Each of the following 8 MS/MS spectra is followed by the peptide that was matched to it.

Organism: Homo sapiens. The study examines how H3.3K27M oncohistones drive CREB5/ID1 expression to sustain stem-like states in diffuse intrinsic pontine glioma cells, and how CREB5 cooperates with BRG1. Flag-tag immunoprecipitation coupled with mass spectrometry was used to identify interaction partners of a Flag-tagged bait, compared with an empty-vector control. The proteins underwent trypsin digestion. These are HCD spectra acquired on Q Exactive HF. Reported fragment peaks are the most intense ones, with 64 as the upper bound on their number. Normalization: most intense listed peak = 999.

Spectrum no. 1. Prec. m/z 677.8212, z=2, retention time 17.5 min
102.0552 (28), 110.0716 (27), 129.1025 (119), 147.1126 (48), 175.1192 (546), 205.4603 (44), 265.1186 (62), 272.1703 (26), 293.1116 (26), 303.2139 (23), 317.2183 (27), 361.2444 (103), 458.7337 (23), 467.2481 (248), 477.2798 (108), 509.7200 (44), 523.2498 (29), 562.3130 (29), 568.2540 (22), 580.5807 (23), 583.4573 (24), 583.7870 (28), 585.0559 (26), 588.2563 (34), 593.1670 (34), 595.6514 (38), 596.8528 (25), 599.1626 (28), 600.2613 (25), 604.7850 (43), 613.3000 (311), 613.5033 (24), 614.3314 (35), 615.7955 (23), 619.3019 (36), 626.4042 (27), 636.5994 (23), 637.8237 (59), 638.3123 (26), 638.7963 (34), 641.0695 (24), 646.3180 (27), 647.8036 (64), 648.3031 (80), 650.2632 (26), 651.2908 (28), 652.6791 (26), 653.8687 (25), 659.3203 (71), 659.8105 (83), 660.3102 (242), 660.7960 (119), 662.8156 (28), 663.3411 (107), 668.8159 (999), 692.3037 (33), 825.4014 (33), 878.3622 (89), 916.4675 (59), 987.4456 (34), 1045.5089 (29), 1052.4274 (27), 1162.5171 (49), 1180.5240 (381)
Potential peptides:
1) EYEGGRGESSKR, probability 0.99
Formula: C54H87N19O22
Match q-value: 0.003
Order not fixed by the main ion series: G4-R6, G7-E8
Labelled peaks: 668.8159 precursor-H2O++, 175.1192 y1+, 1180.5240 b11+, 613.3000 y11++, 467.2481 y9++, 477.2798 y4+, 663.3411 y6+, 878.3622 b8+, 265.1186 a2+, 916.4675 y9-NH3+, 1162.5171 b11-H2O+, 604.7850 y11-NH3++, 692.3037 b6+, 1045.5089 y10-NH3+, 523.2498 y10-NH3++, 102.0552 a1+, 646.3180 y6-NH3+, 1052.4274 b10+, 293.1116 b2+, 458.7337 y9-NH3++, 303.2139 y2+

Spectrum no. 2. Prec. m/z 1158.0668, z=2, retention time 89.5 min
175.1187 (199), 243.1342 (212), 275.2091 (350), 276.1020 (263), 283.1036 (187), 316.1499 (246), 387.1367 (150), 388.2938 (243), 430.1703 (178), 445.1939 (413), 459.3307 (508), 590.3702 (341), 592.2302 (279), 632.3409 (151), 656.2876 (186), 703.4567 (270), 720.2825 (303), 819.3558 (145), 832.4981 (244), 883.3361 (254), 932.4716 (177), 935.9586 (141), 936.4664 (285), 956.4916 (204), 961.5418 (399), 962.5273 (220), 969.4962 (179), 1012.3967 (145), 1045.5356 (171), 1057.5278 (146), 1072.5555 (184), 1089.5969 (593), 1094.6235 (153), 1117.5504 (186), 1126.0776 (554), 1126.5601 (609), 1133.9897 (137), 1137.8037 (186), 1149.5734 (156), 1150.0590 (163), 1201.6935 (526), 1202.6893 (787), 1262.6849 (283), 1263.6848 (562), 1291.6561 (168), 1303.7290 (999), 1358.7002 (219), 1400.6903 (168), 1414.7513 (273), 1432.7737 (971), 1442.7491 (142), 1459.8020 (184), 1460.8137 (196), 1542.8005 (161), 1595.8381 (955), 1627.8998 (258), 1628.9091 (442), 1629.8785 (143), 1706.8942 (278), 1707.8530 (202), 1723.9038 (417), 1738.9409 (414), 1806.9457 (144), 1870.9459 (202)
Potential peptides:
1) SDLEM[+15.9949]QYETLQEELMALKK, probability 0.99
Formula: C99H163N23O36S2
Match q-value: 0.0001
Order not fixed by the main ion series: S1-L3
Labelled peaks: 1303.7290 y11+, 1432.7737 y12+, 1595.8381 y13+, 1202.6893 y10+, 1089.5969 y9+, 459.3307 y4+, 1723.9038 y14+, 445.1939 b4+, 961.5418 y8+, 275.2091 y2+, 590.3702 y5+, 720.2825 b6+, 936.4664 y15++ M+1, 592.2302 b5+, 1706.8942 y14-NH3+, 1414.7513 y12-H2O+, 703.4567 y6+, 276.1020 M[+15.9949]Q internal, 316.1499 b3+, 832.4981 y7+, 388.2938 y3+, 243.1342 LE internal, 1870.9459 y15+, 656.2876 b6-CH4SO+, 1012.3967 b8+, 819.3558 b7-CH4SO+, 1806.9457 y15-CH4SO+, 935.9586 y15++

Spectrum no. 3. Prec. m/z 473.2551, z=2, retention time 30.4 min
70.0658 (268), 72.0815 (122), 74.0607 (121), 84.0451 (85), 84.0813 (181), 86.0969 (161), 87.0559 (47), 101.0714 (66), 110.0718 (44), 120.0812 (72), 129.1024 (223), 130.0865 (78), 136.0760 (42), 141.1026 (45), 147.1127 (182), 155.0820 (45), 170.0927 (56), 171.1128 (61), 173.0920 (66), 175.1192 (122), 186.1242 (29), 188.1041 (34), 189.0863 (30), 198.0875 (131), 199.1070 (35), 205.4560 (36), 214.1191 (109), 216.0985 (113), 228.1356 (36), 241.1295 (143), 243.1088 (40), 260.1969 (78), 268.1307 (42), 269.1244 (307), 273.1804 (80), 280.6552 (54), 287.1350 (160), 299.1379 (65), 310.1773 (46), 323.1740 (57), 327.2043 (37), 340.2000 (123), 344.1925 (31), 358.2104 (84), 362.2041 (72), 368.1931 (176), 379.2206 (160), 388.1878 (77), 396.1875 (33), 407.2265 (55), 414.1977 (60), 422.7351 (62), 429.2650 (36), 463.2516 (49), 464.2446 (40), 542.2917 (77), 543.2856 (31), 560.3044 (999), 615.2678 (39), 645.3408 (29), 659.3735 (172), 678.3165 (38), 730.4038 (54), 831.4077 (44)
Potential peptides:
1) GGTAVPTSQK, probability 0.99
Formula: C39H68N12O15
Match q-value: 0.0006
Order not fixed by the main ion series: G1-T3, S8-Q9
Labelled peaks: 560.3044 y5+, 269.1244 b4-H2O+, 70.0658 immonium P, 129.1024 y1-H2O+, 147.1127 y1+, 84.0813 immonium K-NH3, 368.1931 b5-H2O+, 659.3735 y6+, 287.1350 b4+, 198.0875 b3-H2O+, 72.0815 immonium V, 74.0607 immonium T, 216.0985 b3+, 84.0451 immonium Q-NH3, 130.0865 y1-NH3+, 542.2917 y5-H2O+, 362.2041 y3+, 173.0920 TA internal, 101.0714 immonium Q, 171.1128 AV internal, 414.1977 PTSQ internal, 407.2265 y8-H2O++, 730.4038 y7+, 280.6552 y5++, 463.2516 y4+, 87.0559 a2+, 155.0820 TA-H2O internal, 464.2446 precursor-H2O++, 199.1070 PT internal, 188.1041 a3+, 344.1925 y3-H2O+, 189.0863 TS internal

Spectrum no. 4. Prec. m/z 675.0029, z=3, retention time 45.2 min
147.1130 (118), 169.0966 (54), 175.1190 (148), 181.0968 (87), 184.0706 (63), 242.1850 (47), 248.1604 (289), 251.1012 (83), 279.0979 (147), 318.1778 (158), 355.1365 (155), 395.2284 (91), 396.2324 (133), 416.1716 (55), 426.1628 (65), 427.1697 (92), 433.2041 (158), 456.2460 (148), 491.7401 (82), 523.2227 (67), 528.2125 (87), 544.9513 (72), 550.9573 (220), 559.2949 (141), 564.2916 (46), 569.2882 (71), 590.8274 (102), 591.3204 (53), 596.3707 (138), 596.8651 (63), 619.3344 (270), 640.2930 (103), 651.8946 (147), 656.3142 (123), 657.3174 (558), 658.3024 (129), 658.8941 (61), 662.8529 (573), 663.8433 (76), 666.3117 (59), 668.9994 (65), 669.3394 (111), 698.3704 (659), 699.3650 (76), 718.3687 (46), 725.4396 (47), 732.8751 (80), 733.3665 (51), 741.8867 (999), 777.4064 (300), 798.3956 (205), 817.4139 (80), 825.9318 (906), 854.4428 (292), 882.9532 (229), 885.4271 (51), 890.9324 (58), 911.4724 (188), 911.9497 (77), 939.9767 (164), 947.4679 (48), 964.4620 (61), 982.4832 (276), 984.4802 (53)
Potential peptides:
1) GSGGGGPASASGPAASESRPLPR, probability 0.99
Formula: C82H135N29O31
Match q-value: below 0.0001
Order not fixed by the main ion series: G1-S2, P13-E17, S18-P22
Labelled peaks: 741.8867 y15++, 825.9318 y17++, 698.3704 y14++, 662.8529 y13++, 777.4064 y16++, 854.4428 y18++, 619.3344 y12++, 882.9532 y19++, 911.4724 y20++, 939.9767 y21++, 355.1365 b6-H2O+, 175.1190 y1+, 669.3394 precursor-H2O+++ M+1, 590.8274 y11++, 732.8751 y15-H2O++, 817.4139 y17-NH3++, 523.2227 b8-H2O+, 668.9994 precursor-H2O+++, 184.0706 b3-H2O+, 169.0966 PA internal, 733.3665 y15-NH3++, 725.4396 y6+

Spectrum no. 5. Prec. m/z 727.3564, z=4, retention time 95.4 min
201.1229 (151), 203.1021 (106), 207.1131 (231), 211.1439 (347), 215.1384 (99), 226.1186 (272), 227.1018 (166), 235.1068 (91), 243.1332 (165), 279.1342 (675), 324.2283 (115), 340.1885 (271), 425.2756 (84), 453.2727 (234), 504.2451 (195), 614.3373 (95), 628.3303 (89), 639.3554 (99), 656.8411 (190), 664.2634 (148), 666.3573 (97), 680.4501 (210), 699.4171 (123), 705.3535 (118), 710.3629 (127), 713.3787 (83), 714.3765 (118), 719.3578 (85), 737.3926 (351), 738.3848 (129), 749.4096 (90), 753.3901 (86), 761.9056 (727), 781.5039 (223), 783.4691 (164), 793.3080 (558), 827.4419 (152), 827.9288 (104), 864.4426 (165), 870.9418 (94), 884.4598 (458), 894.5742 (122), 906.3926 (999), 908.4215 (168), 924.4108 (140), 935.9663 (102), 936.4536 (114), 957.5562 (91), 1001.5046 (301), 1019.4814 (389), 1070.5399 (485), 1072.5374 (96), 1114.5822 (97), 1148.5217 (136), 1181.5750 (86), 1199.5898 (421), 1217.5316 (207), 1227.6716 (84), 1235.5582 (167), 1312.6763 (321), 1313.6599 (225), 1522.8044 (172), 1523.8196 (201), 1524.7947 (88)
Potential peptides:
1) ETGQEHELIESMPLLEWFANNYKK, probability 0.90
Formula: C131H196N32O41S
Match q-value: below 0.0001
Order not fixed by the main ion series: E1-L8, I9-E10, S11-M12, N20-K24
Labelled peaks: 906.3926 b8-H2O+, 761.9056 y12++, 793.3080 b7-H2O+, 1070.5399 y8+, 884.4598 y7+, 1199.5898 y9+, 1019.4814 b9-H2O+, 737.3926 y6+, 211.1439 PL internal, 1312.6763 y10+, 453.2727 PLLE internal, 1523.8196 y12+ M+1, 656.8411 y10++, 1522.8044 y12+, 1235.5582 b11-H2O+, 243.1332 EL internal, 664.2634 b6-H2O+, 924.4108 b8+, 1148.5217 b10-H2O+, 324.2283 PLL internal, 203.1021 a2+, 215.1384 EL-CO internal, 666.3573 y5+, 870.9418 y14++, 1181.5750 y9-H2O+, 753.3901 y12-NH3++, 713.3787 y11++

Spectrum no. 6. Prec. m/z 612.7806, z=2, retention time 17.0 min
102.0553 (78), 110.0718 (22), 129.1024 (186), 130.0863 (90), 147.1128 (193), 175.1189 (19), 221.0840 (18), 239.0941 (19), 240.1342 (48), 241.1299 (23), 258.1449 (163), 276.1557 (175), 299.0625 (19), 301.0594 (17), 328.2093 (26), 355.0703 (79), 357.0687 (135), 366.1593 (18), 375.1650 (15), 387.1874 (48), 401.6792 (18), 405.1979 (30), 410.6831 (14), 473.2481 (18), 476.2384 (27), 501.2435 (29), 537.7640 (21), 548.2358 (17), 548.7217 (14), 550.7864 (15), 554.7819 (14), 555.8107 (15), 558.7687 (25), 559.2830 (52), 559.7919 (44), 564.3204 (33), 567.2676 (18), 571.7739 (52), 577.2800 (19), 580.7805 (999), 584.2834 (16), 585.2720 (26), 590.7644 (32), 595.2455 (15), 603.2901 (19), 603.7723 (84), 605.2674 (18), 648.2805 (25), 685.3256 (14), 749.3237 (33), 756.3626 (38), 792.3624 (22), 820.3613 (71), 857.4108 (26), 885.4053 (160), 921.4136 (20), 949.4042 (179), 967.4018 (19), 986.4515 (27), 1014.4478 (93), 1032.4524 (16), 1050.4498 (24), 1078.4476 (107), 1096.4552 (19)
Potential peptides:
1) TRNEM[+15.9949]TAEEK, probability 0.99
Formula: C47H81N15O21S
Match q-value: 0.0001
Order not fixed by the main ion series: T1-R2, N3-E4
Labelled peaks: 580.7805 precursor-CH4SO++, 147.1128 y1+, 129.1024 y1-H2O+, 949.4042 b8+, 276.1557 y2+, 258.1449 y2-H2O+, 885.4053 b8-CH4SO+, 1078.4476 b9+, 1014.4478 b9-CH4SO+, 130.0863 y1-NH3+, 603.7723 precursor-H2O++, 102.0553 immonium E, 820.3613 b7+, 387.1874 y3-H2O+, 756.3626 b7-CH4SO+, 749.3237 b6+, 405.1979 y3+, 501.2435 b4+, 476.2384 y4+, 648.2805 b5+, 1050.4498 a9+, 241.1299 b2-NH3+, 792.3624 a7+, 921.4136 a8+, 577.2800 y5+, 967.4018 y8+, 401.6792 b7-H2O++, 366.1593 b6-H2O++, 473.2481 a4+, 375.1650 b6++, 410.6831 b7++, 685.3256 b6-CH4SO+

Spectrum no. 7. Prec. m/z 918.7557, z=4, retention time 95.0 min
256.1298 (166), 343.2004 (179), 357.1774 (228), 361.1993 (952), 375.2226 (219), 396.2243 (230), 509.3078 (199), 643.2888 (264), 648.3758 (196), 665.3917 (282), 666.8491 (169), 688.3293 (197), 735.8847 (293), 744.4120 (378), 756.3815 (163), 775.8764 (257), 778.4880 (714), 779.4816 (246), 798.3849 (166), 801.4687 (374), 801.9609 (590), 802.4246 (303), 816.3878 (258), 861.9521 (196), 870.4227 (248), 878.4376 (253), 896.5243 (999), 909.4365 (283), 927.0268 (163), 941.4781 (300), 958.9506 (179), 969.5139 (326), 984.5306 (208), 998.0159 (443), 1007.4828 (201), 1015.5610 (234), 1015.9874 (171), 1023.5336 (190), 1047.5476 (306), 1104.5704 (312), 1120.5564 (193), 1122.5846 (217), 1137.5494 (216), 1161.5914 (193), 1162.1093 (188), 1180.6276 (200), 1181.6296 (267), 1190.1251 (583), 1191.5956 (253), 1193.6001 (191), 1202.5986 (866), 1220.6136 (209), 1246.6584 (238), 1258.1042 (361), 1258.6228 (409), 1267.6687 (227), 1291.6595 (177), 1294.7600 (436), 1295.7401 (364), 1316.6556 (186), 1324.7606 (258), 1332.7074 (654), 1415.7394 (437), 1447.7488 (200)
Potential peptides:
1) LPAGAVVGIPASFLGDLVINTNHPVVIHGHTVDWR, probability 0.90
Formula: C169H263N47O45
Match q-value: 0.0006
Order not fixed by the main ion series: L1-V6, V7-G8, P10-F13, D16-L17, N20-H23, P24-V26, G29-D33, W34-R35
Labelled peaks: 361.1993 y2+, 1202.5986 y10-NH3+, 778.4880 b9+, 1190.1251 y21++, 998.0159 y17++, 1415.7394 y12+, 1047.5476 y18++, 941.4781 y16++, 665.3917 b8+, 1181.6296 y21-NH3++, 1324.7606 b27-NH3++, 870.4227 y7+, 1246.6584 y22++, 396.2243 PAGAV internal, 1007.4828 y8+, 1447.7488 y26++, 509.3078 b6+, 1161.5914 y20++, 1120.5564 y9+, 256.1298 PAS internal

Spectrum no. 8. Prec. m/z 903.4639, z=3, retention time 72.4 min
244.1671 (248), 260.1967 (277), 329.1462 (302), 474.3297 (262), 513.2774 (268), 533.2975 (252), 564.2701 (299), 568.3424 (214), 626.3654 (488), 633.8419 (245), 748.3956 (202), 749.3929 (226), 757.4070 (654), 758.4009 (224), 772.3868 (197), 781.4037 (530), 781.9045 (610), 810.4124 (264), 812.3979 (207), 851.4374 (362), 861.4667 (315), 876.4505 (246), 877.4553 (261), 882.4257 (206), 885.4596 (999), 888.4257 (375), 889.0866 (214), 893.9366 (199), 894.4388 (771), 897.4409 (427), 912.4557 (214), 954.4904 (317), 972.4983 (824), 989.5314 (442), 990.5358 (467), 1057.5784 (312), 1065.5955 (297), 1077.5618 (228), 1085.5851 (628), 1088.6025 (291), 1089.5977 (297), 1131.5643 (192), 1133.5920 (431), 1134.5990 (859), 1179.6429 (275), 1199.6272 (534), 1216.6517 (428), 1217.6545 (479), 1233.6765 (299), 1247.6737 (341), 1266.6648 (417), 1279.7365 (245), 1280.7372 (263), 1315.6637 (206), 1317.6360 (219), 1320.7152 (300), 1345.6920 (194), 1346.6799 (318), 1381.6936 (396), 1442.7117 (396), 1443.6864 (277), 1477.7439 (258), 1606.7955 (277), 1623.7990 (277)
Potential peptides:
1) IRNELMQSLNQDSNSNFKDTLLK, probability 0.99
Formula: C114H190N34O40S
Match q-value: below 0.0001
Order not fixed by the main ion series: I1-E4, S15-D19, T20-L21, L22-K23
Labelled peaks: 885.4596 b7+, 972.4983 b8+, 757.4070 b6+, 1085.5851 b9+, 1199.6272 b10+, 626.3654 b5+, 897.4409 precursor-H2O+++, 1266.6648 y11+, 1381.6936 y12+, 1442.7117 b12+, 954.4904 b8-H2O+, 1057.5784 a9+, 1065.5955 y9+, 260.1967 y2+, 1623.7990 y14+, 1606.7955 y14-NH3+, 1179.6429 y10+, 513.2774 b4+, 474.3297 y4+, 533.2975 y9++, 633.8419 y11++, 912.4557 y16++, 812.3979 y14++